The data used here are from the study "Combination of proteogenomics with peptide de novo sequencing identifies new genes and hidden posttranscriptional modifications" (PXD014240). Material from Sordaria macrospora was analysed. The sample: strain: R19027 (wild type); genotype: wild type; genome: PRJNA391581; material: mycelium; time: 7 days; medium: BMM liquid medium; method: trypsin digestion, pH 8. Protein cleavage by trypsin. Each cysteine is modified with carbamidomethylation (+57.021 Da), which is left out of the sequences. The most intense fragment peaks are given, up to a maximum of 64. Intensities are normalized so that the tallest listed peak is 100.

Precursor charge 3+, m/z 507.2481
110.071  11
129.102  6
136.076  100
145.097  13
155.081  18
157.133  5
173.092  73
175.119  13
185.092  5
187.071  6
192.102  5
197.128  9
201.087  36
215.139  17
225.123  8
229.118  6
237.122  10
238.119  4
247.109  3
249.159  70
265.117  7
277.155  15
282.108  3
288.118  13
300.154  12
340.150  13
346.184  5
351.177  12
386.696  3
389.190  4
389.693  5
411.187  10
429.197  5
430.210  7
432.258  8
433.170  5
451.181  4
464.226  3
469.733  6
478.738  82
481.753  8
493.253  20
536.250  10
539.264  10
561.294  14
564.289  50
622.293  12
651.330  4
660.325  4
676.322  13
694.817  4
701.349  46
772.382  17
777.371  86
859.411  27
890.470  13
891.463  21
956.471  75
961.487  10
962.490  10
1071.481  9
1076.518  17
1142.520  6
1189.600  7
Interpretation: IYTADPSAHAFNGR
Conf.: confident, 99%
Modified residues: none; Elemental formula: C67H98N20O21; Precursor mass error: +0.6 ppm; Share of listed intensity explained: 67%; Protein match: Xylosidase/arabinosidase (SMACR_06817, A0A8S8ZLJ4); Residues: 8-21; Protein's organism: Sordaria macrospora; Neutral mass: 1518.722 Da; Order not fixed by the main ion series: I1-Y2, N12-G13
Ion assignments:
110.071 imm H
136.076 imm Y
145.097 int TA-CO
155.081 int TA-H2O
173.092 int TA
175.119 y1
185.092 int PS
187.071 int AD
237.122 int YT-CO
247.109 int YT-H2O
249.159 a2
265.117 int YT
277.155 b2
288.118 int TAD
346.184 y3
351.177 y6^2+
386.696 y7^2+
430.210 y8^2+
451.181 int YTAD
464.226 int PSAHA
469.733 y9-H2O^2+
478.738 y9^2+
493.253 y4
536.250 y10^2+
564.289 y5
622.293 y12^2+
694.817 y13-H2O^2+
701.349 y6
772.382 y7
859.411 y8
956.471 y9
1071.481 y10
1142.520 y11